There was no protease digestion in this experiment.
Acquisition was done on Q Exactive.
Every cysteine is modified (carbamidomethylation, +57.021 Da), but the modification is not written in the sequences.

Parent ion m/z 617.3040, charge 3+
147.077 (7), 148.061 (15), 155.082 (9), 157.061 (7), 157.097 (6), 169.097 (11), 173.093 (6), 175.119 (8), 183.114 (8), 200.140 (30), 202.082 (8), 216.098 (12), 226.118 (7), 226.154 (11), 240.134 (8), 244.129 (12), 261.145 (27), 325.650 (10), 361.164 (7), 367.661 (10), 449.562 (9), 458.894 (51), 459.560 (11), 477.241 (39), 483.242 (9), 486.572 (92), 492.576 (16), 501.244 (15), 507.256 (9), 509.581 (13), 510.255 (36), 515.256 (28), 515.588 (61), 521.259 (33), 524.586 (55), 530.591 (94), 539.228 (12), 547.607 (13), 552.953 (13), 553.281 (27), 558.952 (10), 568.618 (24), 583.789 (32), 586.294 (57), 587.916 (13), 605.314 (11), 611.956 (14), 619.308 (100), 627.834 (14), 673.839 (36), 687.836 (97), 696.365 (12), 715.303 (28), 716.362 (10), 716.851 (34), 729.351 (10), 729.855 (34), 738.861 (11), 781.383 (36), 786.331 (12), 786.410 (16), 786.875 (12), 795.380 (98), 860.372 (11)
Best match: SNLRDNYRFAHTNIE
Estimated confidence: 99%
Mods: none; Precursor error: +1.9 ppm; Bond coverage: 8 of 14; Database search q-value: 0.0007; Protein's organism: Mus musculus; Neutral mass: 1848.890 Da
Matched peaks: 619.308 is b10^2+, 795.380 is b13^2+, 687.836 is b11^2+, 586.294 is b5, 510.255 is b8^2+, 583.789 is b9^2+, 261.145 is y2, 148.061 is y1, 501.244 is b8-H2O^2+, 786.875 is b13-NH3^2+, 729.351 is b12-H2O^2+, 202.082 is b2